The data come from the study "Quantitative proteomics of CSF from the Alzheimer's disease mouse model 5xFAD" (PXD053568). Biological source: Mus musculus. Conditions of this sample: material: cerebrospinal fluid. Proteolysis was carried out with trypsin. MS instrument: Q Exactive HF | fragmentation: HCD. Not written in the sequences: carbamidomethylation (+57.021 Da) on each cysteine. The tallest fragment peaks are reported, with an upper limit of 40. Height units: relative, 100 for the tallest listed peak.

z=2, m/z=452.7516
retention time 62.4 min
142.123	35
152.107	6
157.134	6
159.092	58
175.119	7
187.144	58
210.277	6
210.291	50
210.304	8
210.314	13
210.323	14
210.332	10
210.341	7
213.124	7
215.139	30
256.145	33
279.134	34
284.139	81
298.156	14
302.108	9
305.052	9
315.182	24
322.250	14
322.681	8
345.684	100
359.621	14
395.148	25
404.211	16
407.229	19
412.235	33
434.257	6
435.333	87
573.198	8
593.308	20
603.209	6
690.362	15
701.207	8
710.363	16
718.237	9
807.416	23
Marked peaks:
| m/z | ion |
|---|---|
| 159.092 | imm(W) |
| 187.144 | a(2)+ |
| 215.139 | b(2)+ |
| 279.134 | y(2)+ |
| 345.684 | y(5)++ |
| 407.229 | y(3)+ |
| 412.235 | internal PWK |
| 593.308 | y(4)+ |
| 690.362 | y(5)+ |
Leading candidate: ITPWKPY, 0.95
Calculated mass: 903.4854 Da | Precursor error: +3.5 ppm | Matched intensity: 39% | Backbone bonds with an ion: 4 of 6 | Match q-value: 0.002 | Neutral mass: 903.489 Da | Peptide ends: one end was not made by the enzyme